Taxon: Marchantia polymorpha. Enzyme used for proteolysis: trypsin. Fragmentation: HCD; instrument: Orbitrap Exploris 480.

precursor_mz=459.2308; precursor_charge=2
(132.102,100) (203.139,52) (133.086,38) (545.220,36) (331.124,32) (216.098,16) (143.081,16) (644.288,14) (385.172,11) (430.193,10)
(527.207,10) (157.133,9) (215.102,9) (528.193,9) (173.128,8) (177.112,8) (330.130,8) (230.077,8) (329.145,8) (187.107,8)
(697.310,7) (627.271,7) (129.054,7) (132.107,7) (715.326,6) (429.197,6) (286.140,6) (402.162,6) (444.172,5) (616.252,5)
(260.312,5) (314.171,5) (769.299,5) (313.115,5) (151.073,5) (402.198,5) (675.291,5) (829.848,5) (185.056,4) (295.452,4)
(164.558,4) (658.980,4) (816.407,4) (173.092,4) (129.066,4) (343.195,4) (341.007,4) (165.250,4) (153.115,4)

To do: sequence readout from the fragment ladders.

The precursor appears at m/z 459.2308 with charge 2+; its neutral mass is 916.447 Da.

Reading the y ions from the C-terminus, with water plus a proton (19.018) as the start:
y1 132.102: +113.084 = L/I
y2 203.139: +71.037 = A
y? 816.407: +613.268 = an open gap
Taking the last y ion from MH+ leaves 101.05 = T

From a start of one proton (1.007), the b ions read from the N-terminal end:
b2 216.098: +215.091 = a gap, perhaps N + T, or Q + S
b3 331.124: +115.026 = D
b4 430.193: +99.069 = V
b5 545.220: +115.027 = D
b6 644.288: +99.068 = V
b7 715.326: +71.038 = A
Gap from the last b ion to MH+ - H2O: 184.12 = a gap, perhaps A + L/I

Joining the ladders at b 216.098 and y 816.407: 114.04 = N

It matches TNDVDVAAL, which is 916.450 Da by calculation. The steps do not tell L from I, so the letters chosen there are not shown by the ladders.

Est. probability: 99%
Fragment matches: y1 +L (132.102) | y2 +A (203.139) | y8 (816.407) | b2 +TN (216.098) | b3 +D (331.124) | b4 +V (430.193) | b5 +D (545.220) | b6 +V (644.288) | b7 +A (715.326) | b3-H2O (313.115) | b5-H2O (527.207) | b5-NH3 (528.193) | b7-H2O (697.310) | a4 (402.198) | int. AA (143.081) | int. DV-CO (187.107) | int. DV (215.102) | int. ND (230.077) | int. DVA (286.140) | int. VDV (314.171) | int. NDV (329.145) | int. DVD (330.130) | int. DVDV (429.197) | int. NDVD (444.172)